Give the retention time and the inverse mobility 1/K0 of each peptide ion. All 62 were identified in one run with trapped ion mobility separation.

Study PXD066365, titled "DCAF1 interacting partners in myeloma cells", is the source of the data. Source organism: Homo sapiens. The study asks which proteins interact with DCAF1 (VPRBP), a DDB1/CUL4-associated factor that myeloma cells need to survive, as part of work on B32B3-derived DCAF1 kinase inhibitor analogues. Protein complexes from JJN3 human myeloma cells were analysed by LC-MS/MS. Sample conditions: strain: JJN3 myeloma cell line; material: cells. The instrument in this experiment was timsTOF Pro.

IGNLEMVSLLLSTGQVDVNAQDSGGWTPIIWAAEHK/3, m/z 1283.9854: 115.1 min, 1/K0 1.176
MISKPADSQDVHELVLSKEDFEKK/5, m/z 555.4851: 62.0 min, 1/K0 0.833
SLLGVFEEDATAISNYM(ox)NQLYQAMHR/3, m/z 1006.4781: 116.6 min, 1/K0 1.063
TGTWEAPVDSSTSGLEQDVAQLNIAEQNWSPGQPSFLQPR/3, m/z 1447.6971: 110.2 min, 1/K0 1.199
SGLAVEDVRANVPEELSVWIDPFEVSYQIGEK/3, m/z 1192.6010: 113.5 min, 1/K0 1.129
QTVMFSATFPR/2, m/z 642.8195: 78.7 min, 1/K0 0.906
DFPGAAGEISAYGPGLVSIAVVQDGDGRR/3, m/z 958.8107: 102.4 min, 1/K0 1.040
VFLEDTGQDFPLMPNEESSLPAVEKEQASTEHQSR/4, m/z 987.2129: 93.9 min, 1/K0 0.929
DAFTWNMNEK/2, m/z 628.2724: 72.9 min, 1/K0 0.900
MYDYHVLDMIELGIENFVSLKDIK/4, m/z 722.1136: 118.7 min, 1/K0 0.947
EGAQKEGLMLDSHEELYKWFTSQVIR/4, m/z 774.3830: 100.4 min, 1/K0 0.966
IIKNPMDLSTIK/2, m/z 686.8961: 67.3 min, 1/K0 0.953
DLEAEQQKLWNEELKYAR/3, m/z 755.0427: 87.6 min, 1/K0 0.962
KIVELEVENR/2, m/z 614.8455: 46.2 min, 1/K0 0.892
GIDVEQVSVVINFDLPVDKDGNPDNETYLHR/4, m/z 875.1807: 101.9 min, 1/K0 1.019
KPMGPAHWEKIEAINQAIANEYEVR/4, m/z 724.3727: 85.8 min, 1/K0 0.931
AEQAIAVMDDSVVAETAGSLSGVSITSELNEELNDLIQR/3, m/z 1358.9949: 118.7 min, 1/K0 1.263
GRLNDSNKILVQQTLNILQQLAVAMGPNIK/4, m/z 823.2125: 115.4 min, 1/K0 1.026
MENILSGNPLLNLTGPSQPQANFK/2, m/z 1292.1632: 105.0 min, 1/K0 1.317
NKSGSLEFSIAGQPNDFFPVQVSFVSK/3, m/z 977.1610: 106.5 min, 1/K0 1.026
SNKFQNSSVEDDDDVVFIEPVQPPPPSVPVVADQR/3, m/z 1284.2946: 94.9 min, 1/K0 1.147
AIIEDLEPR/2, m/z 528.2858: 67.3 min, 1/K0 0.838
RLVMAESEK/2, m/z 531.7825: 15.2 min, 1/K0 0.846
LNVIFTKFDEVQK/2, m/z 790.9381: 79.4 min, 1/K0 1.057
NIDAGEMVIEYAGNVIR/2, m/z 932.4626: 104.5 min, 1/K0 1.092
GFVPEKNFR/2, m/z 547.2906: 44.1 min, 1/K0 0.883
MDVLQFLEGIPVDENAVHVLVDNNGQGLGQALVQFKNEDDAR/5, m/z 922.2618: 116.1 min, 1/K0 1.092
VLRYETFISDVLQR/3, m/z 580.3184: 96.1 min, 1/K0 0.822
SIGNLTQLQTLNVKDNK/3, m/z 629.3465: 71.1 min, 1/K0 0.870
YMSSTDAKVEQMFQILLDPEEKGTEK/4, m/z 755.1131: 104.7 min, 1/K0 0.975
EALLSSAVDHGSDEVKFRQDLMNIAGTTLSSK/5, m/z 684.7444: 97.1 min, 1/K0 0.907
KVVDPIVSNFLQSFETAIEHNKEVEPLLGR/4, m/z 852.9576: 111.8 min, 1/K0 1.012
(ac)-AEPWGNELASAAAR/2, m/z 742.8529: 91.2 min, 1/K0 1.039
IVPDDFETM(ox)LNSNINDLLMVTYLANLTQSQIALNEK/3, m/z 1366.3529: 118.8 min, 1/K0 1.389
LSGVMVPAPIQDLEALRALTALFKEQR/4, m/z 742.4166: 114.3 min, 1/K0 0.954
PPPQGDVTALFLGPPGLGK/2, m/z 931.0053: 99.0 min, 1/K0 1.148
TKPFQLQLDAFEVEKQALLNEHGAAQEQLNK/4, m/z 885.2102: 95.1 min, 1/K0 1.040
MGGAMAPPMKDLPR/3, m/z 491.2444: 60.2 min, 1/K0 0.739
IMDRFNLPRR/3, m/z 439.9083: 49.9 min, 1/K0 0.753
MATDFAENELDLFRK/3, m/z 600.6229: 92.4 min, 1/K0 0.838
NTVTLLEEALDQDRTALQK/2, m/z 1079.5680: 98.5 min, 1/K0 1.270
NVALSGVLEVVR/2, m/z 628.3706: 89.9 min, 1/K0 0.963
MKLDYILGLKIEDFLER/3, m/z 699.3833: 107.9 min, 1/K0 0.877
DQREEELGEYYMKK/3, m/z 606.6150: 52.1 min, 1/K0 0.859
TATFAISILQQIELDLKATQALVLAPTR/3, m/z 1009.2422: 118.9 min, 1/K0 1.249
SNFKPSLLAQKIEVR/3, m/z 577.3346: 65.2 min, 1/K0 0.868
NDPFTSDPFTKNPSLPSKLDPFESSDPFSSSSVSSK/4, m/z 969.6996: 100.6 min, 1/K0 0.928
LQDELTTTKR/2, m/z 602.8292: 33.1 min, 1/K0 0.896
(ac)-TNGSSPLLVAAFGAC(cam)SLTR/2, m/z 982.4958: 96.3 min, 1/K0 1.140
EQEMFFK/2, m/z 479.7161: 57.3 min, 1/K0 0.813
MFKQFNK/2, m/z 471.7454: 32.9 min, 1/K0 0.788
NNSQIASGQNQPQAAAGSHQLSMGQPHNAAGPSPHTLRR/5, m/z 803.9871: 47.2 min, 1/K0 0.997
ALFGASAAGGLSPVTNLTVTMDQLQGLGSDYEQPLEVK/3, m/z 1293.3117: 114.1 min, 1/K0 1.173
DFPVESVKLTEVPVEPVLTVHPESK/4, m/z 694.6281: 96.3 min, 1/K0 0.965
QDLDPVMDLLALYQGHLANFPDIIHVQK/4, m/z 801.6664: 115.9 min, 1/K0 0.992
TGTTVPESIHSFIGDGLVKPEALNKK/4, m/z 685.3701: 84.0 min, 1/K0 0.910
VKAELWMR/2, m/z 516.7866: 50.4 min, 1/K0 0.855
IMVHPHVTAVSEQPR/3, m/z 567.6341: 43.2 min, 1/K0 0.812
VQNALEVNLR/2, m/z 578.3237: 59.0 min, 1/K0 0.871
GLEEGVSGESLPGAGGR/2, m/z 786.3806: 61.3 min, 1/K0 0.980
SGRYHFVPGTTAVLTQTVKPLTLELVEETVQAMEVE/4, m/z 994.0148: 114.5 min, 1/K0 0.973
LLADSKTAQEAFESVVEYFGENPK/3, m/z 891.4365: 109.6 min, 1/K0 1.116